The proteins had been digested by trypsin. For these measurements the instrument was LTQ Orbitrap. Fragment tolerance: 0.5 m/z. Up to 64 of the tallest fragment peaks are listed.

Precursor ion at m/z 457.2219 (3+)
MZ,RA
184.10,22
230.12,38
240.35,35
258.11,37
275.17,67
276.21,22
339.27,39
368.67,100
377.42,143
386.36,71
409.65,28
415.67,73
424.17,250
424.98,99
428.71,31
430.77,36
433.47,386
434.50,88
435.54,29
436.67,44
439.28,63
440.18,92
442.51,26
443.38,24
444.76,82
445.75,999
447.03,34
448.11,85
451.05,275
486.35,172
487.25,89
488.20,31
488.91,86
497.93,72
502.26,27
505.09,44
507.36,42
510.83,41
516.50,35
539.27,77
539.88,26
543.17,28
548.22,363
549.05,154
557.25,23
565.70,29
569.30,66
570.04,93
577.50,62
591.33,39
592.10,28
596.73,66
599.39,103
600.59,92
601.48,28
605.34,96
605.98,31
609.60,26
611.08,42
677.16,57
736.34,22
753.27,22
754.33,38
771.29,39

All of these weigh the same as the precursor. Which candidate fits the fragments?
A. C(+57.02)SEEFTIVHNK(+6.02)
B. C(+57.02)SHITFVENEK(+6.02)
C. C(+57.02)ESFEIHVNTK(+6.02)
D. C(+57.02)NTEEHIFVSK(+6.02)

C(+57.02)NTEEHIFVSK(+6.02) (D).

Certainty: confident
Labelled peaks: y3 (339.27); y4 (486.35); y5 (599.39); y6 (736.34); y6++ (368.67); y7++ (433.47); y9++ (548.22); y10++ (605.34); b2 (275.17); b4 (505.09); b6 (771.29); y8-H2O++ (488.91); b6-H2O++ (377.42)